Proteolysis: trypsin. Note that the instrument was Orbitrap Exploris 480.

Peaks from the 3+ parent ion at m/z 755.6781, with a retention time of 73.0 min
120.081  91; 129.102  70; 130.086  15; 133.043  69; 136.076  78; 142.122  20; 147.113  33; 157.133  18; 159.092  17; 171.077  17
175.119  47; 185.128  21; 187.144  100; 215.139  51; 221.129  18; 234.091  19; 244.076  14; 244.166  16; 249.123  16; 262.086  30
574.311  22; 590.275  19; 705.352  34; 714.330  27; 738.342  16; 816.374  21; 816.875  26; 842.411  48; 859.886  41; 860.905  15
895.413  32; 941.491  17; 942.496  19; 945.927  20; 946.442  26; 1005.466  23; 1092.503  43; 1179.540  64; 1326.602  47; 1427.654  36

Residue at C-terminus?
The residue is arginine (R).

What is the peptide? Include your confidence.
LTC(cam)TASGFTFSSYHMNWVR
Estimated confidence: firm

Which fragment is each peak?
imm. F: 120.08
imm. C(cam): 133.04
imm. Y: 136.08
imm. W: 159.09
y1: 175.12
a2: 187.14
b2: 215.14
int(FT-CO): 221.13
int(TC(cam)-CO): 234.09
int(TC(cam)-H2O): 244.08
int(FT): 249.12
int(TC(cam)): 262.09
y4: 574.31
y9²⁺: 590.28
y5: 705.35
y11²⁺: 714.33
y13²⁺: 816.37
y13²⁺+i: 816.88
y6: 842.41
y14²⁺: 859.89
y15²⁺: 895.41
y16²⁺: 945.93
y7: 1005.47
y8: 1092.50
y9: 1179.54
y10: 1326.60
y11: 1427.65

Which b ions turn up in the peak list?
b2.

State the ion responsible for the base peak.
The identity of the m/z 187.144 peak is a2: the first 2 residues (LT), charge 1+, minus CO.

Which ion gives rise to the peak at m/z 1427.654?
The ion y11 gives the peak at m/z 1427.654; it corresponds to the last 11 residues (TFSSYHMNWVR), charge 1+.

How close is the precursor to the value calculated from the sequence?
Expected m/z 755.6787; deviation -0.8 ppm.